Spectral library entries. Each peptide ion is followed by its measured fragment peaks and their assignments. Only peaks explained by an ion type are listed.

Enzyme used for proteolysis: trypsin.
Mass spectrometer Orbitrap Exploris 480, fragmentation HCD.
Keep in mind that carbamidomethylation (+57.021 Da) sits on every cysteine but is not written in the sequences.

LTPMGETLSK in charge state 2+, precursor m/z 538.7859
129.102 <8.5%> [y1-H2O]
130.086 <4.8%> [y1-NH3]
147.113 <9.1%> [y1]
187.144 <38.3%> [a2]
201.106 <31.2%> [int PM-CO]
215.139 <22.1%> [b2]
216.136 <5.1%> [y2-H2O]
229.101 <12.7%> [int PM]
234.145 <15.1%> [y2]
270.106 <1.5%> [int GET-H2O]
286.121 <3.7%> [int PMG]
288.119 <3.3%> [int GET]
347.230 <3.7%> [y3]
383.194 <2.9%> [y7++]
387.167 <1.7%> [int TPMG]
415.166 <8.6%> [int PMGE]
422.714 <4.3%> [y8-H2O++]
431.721 <100.0%> [y8++]
448.278 <8.9%> [y4]
482.248 <4.1%> [y9++]
516.213 <4.9%> [int PMGET]
577.319 <2.9%> [y5]
601.300 <4.5%> [a6]
611.284 <5.1%> [b6-H2O]
616.328 <3.4%> [y6-H2O]
629.297 <5.0%> [b6]
634.340 <58.2%> [y6]
747.366 <3.2%> [y7-H2O]
765.380 <48.9%> [y7]
844.425 <4.2%> [y8-H2O]
862.433 <58.0%> [y8]
963.479 <1.9%> [y9]
Estimated confidence: 0.99

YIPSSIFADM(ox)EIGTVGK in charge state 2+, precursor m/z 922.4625
120.081 <14.1%> [imm F]
129.102 <24.0%> [y1-H2O]
130.086 <9.6%> [y1-NH3]
136.076 <83.3%> [imm Y]
147.113 <16.9%> [y1]
157.097 <26.2%> [int VG]
167.082 <11.5%> [int PS-H2O]
173.129 <9.9%> [int SI-CO]
185.092 <38.7%> [int PS]
186.124 <8.5%> [y2-H2O]
201.123 <7.3%> [int SI]
204.134 <53.6%> [y2]
249.160 <100.0%> [a2]
254.114 <74.1%> [int PSS-H2O]
272.124 <53.8%> [int PSS]
277.154 <17.3%> [b2]
303.203 <20.8%> [y3]
385.208 <28.5%> [int IPSS]
404.250 <10.9%> [y4]
461.272 <43.4%> [y5]
532.279 <13.8%> [int PSSIF]
574.356 <18.6%> [y6]
603.315 <7.4%> [int PSSIFA]
703.397 <9.8%> [y7]
752.388 <11.1%> [y15-CH4SO++]
752.889 <11.5%> [y15-CH4SO++ isotope]
784.388 <28.5%> [y15++]
784.889 <30.8%> [y15++ isotope]
786.438 <9.5%> [y8-CH4SO]
850.435 <18.4%> [y8]
901.462 <14.0%> [y9-CH4SO]
965.460 <32.5%> [y9]
972.500 <28.5%> [y10-CH4SO]
1036.498 <47.7%> [y10]
1119.568 <39.2%> [y11-CH4SO]
1165.545 <6.9%> [y11-H2O]
1183.566 <73.8%> [y11]
1232.659 <7.1%> [y12-CH4SO]
1296.648 <14.0%> [y12]
1319.678 <9.2%> [y13-CH4SO]
1383.681 <16.0%> [y13]
1406.717 <8.2%> [y14-CH4SO]
1470.714 <13.0%> [y14]
1503.772 <17.6%> [y15-CH4SO]
1567.768 <20.9%> [y15]
1568.773 <24.7%> [y15 isotope]
Estimated confidence: 0.99

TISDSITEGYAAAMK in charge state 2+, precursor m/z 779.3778
129.102 <8.1%> [y1-H2O]
130.086 <4.5%> [y1-NH3]
136.076 <13.3%> [imm Y]
147.113 <10.2%> [y1]
173.129 <6.3%> [int IS-CO]
187.144 <100.0%> [a2]
201.124 <8.7%> [int IS]
203.066 <4.1%> [int SD]
215.139 <20.3%> [b2]
272.089 <6.5%> [int SDS-H2O]
278.153 <6.4%> [y2]
284.160 <4.0%> [b3-H2O]
290.099 <6.0%> [int SDS]
302.171 <5.3%> [b3]
349.192 <6.7%> [y3]
420.229 <7.7%> [y4]
486.215 <6.2%> [b5-H2O]
491.265 <7.4%> [y5]
504.228 <3.7%> [b5]
654.330 <4.1%> [y6]
711.349 <12.8%> [y7]
840.390 <8.3%> [y8]
941.440 <23.8%> [y9]
1054.520 <6.4%> [y10]
1141.547 <6.7%> [y11]
1256.592 <4.2%> [y12]
1343.616 <19.4%> [y13]
Estimated confidence: 0.99

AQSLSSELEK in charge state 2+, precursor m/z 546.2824
129.102 <12.0%> [y1-H2O]
130.086 <10.4%> [y1-NH3]
147.113 <16.6%> [y1]
172.108 <6.7%> [a2]
173.128 <5.8%> [int SL-CO]
183.077 <48.9%> [b2-NH3]
199.071 <3.1%> [int SE-H2O]
200.103 <58.7%> [b2]
201.124 <3.4%> [int SL]
217.081 <2.8%> [int SE]
243.134 <5.0%> [int EL]
258.144 <7.2%> [y2-H2O]
269.124 <12.4%> [b3-H2O]
270.109 <3.0%> [b3-NH3]
276.155 <11.9%> [y2]
286.103 <3.9%> [int SSE-H2O]
287.134 <12.0%> [b3]
288.154 <2.5%> [int SLS]
304.113 <5.5%> [int SSE]
330.166 <3.0%> [int SEL]
389.241 <15.1%> [y3]
417.196 <6.5%> [int LSSE]
437.730 <2.9%> [y8-H2O++]
501.759 <11.8%> [y9-H2O++]
518.281 <5.4%> [y4]
605.313 <14.5%> [y5]
674.334 <3.0%> [y6-H2O]
692.346 <41.0%> [y6]
805.432 <19.8%> [y7]
874.452 <7.8%> [y8-H2O]
892.462 <100.0%> [y8]
1003.494 <13.9%> [y9-NH3]
Estimated confidence: 0.99